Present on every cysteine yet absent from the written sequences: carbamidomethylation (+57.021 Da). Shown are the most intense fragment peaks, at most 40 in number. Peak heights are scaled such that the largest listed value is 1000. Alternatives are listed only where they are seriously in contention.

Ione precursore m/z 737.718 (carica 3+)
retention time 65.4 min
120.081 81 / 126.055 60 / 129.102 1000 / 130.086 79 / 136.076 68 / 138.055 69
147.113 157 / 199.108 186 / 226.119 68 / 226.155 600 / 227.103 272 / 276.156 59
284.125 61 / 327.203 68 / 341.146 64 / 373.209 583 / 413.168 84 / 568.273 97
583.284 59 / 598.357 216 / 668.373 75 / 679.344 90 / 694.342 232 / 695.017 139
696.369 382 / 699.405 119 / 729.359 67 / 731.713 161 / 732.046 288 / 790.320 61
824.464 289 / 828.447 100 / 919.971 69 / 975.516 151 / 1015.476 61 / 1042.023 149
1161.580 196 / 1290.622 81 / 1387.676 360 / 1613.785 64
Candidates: {"KPQDNLKPEGEFETPKPEK": "confident, 99%"}
Modifications: none; Elemental formula: C98H155N25O33; Share of listed intensity explained: 95%; Cleavages seen: 14 of 18; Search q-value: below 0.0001; Stretches of unproven order: Q3-N5, G10-E11, P15-K16
Explained peaks:
y1-H2O: 129.10
b2: 226.16
y3: 373.21
b6: 696.37
y12: 1387.68
b7: 824.46
prec-NH3^3: 732.05
int. PE: 227.10
y12^2: 694.34
y5: 598.36
y10: 1161.58
int. TP: 199.11
prec-H2O^3: 731.71
y1: 147.11
y8: 975.52
y18^2: 1042.02
y18^3: 695.02
y6: 699.41
y7: 828.45
int. PQDNL: 568.27
b6-NH3: 679.34
int. PEGE: 413.17
immonium F: 120.08
y11: 1290.62
y1-NH3: 130.09
a6: 668.37
b16^2: 919.97
int. TPK: 327.20
b4-H2O^2: 226.12
int. PQD: 341.15
b14: 1613.79
int. PEG: 284.13
b5: 583.28
y2: 276.16

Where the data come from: The sample was obtained from Bombyx mori. Silkworm proteins, HILIC-enriched and trypsin-digested in solution (or gel bands in-gel digested), run on an Ultimate 3000 nano-HPLC with PepMap precolumn and a Q Exactive HF by LC-MS/MS. Conditions of this sample: extract: HILIC glycopeptide enrichment, trypsin in-solution digest. Digestion of the proteins employed trypsin. Fragmentation by HCD; spectra measured on Q Exactive HF.